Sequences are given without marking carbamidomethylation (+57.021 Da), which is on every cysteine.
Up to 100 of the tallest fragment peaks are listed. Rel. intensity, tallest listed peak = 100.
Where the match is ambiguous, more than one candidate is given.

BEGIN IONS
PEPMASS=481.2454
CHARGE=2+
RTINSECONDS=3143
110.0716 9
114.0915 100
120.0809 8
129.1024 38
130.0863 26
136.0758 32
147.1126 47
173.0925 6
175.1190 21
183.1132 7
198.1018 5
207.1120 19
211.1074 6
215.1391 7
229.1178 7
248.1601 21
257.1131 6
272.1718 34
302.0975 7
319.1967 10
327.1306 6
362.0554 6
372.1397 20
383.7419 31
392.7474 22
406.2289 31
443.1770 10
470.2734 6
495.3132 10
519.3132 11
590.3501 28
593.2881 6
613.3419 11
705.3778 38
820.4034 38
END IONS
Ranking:
1. [+42.0106]-VDDALSATK	high
PTMs: acetylation on the N-terminus; Calculated mass: 960.4764 Da; Explained intensity: 64%; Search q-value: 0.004; Protein match: Chaperonin GroEL (groEL, B9L698); Protein positions: 397-405; Stretches of unproven order: none
Peak identities: {"114.0915": "a_1", "129.1024": "y_1-H2O", "130.0863": "y_1-NH3", "147.1126": "y_1", "173.0925": "internal-AT", "229.1178": "a_2", "248.1601": "y_2", "257.1131": "b_2", "302.0975": "internal-DDA", "319.1967": "y_3", "372.1397": "b_3", "406.2289": "y_4", "443.1770": "b_4", "519.3132": "y_5", "590.3501": "y_6", "705.3778": "y_7", "820.4034": "y_8"}

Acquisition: Biological source: Nautilia sp. PV-1. The study examines how hydrostatic pressure affects protein expression in a piezophilic, thermophilic, chemolithoautotrophic deep-sea vent bacterium. Cells were grown in a high-pressure continuous culture at high pressure (20 MPa) and low pressure, and in low-pressure batch culture, and compared by label-free spectral-counting proteomics with two biological and two technical replicates. The digest was prepared with trypsin. For these measurements the instrument was Q Exactive HF.